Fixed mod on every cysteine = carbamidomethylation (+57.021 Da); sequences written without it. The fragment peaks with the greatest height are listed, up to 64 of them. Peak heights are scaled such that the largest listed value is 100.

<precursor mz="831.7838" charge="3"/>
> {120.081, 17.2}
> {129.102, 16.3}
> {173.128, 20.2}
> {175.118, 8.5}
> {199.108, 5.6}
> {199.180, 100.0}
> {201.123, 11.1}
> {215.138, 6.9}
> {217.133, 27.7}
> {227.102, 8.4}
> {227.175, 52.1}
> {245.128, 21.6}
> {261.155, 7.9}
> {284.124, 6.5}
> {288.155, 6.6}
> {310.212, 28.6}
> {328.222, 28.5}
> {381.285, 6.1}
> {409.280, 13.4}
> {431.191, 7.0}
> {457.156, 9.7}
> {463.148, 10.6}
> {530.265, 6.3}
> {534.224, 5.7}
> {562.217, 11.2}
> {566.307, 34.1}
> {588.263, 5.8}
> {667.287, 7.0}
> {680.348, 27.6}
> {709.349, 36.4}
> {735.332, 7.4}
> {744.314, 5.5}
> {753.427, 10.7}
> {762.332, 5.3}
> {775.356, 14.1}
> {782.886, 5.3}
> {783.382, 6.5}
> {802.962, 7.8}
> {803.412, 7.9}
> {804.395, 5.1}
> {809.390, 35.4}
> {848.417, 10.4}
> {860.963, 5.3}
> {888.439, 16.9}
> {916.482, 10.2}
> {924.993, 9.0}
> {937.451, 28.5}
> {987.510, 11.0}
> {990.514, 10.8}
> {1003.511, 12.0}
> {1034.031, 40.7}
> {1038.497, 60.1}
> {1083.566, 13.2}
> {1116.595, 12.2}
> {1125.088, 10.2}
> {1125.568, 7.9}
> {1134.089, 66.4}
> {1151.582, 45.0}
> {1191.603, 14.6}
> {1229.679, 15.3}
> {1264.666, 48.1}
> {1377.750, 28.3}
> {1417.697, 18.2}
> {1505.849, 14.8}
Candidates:
1) IITVSMEDVKILLTQENPFFR - confident
Chemical formula: C114H185N27O33S
Theoretical neutral mass: 2492.3349 Da
Matched intensity: 76%
Bonds covered: 16 of 20
Source protein: RNA cytosine C(5)-methyltransferase NSUN2 (NSUN2, Q08J23)
Organism: Homo sapiens
Neutral mass: 2492.330 Da
Stretches of unproven order: E7-D8, P18-F20
Explained peaks:
immonium F	120.081
int. TV-CO	173.128
y1	175.118
a2	199.180
int. TV	201.123
int. IT	215.138
int. PF-CO	217.133
b2	227.175
int. PF	245.128
int. TVS	288.155
b3-H2O	310.212
b3	328.222
b4-H2O	409.280
int. SMED	463.148
y4	566.307
y5	680.348
y12 2+	753.427
y13 2+	802.962
y6	809.390
y15-NH3 2+	916.482
y15 2+	924.993
y7	937.451
y16 2+	990.514
y17 2+	1034.031
y8	1038.497
y18 2+	1083.566
b10	1116.595
y19-H2O 2+	1125.088
y19-NH3 2+	1125.568
y19 2+	1134.089
y9	1151.582
b11	1229.679
y10	1264.666
y11	1377.750
y12	1505.849

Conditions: The analysed material came from Homo sapiens. The proteins underwent trypsin digestion. Which fragmentation method? HCD.